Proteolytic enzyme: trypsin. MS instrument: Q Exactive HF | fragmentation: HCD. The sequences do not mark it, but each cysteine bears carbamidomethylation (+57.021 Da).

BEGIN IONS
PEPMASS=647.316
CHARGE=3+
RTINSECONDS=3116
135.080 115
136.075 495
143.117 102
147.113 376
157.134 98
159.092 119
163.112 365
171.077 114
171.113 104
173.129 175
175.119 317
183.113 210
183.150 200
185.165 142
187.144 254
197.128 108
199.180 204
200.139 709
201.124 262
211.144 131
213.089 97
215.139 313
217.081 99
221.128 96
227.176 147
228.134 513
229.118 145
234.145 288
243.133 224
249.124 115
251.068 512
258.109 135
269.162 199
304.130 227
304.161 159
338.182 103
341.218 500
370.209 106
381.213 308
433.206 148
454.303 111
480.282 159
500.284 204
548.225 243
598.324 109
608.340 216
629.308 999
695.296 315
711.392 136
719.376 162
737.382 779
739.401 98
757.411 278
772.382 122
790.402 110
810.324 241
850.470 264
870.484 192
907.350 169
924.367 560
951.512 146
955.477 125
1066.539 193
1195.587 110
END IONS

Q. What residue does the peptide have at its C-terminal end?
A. R (arginine).

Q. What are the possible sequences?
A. FTLEIEGLINDFDEER - very high, 99%

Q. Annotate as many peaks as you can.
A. y7 at 924.37; y1 at 175.12; y5 at 695.30; y4 at 548.23; y6 at 810.32; y7-NH3 at 907.35; y2 at 304.16; y3 at 433.21; b7-H2O at 772.38; b2 at 249.12; b7 at 790.40; a2 at 221.13

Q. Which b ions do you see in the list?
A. b2 and b7.

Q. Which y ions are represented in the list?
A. y1, y2, y3, y4, y5, y6 and y7.

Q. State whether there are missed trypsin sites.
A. Zero missed sites.